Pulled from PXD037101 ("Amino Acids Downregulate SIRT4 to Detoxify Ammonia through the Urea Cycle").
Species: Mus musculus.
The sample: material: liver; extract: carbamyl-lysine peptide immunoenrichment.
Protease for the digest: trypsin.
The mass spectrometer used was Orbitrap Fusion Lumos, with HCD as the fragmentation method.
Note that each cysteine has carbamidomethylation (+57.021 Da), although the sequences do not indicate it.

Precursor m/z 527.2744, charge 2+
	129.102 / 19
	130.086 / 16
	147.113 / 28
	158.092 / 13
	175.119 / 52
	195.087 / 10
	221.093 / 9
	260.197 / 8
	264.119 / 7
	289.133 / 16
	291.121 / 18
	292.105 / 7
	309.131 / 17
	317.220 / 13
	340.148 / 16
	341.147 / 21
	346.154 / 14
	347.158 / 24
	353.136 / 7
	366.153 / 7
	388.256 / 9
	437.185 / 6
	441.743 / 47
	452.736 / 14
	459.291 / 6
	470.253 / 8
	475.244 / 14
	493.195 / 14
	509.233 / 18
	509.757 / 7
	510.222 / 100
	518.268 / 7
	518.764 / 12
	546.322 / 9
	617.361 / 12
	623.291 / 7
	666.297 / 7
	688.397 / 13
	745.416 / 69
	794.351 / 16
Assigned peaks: y1 147.113, y2 260.197, y3 317.220, y4 388.256, y5 459.291, y6 546.322, y7 617.361, y8 688.397, y9 745.416, y10++ 441.743, y11++ 470.253, b3 309.131, b4 366.153, b5 437.185, b8 666.297, b10 794.351, y1-H2O 129.102, y1-NH3 130.086, b3-H2O 291.121, b3-NH3 292.105, precursor-H2O++ 518.268, precursor-NH3++ 518.764, int. GH 195.087
Match: NGHGAASAAGLK
Confidence: 99%
Other candidates: none
Chemical formula: C43H72N16O15
Theoretical neutral mass: 1052.5363 Da
Precursor mass error: -2.0 ppm
Share of listed intensity explained: 51%
Backbone bonds with an ion: 11 of 11
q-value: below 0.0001
Residues the ladder does not order: none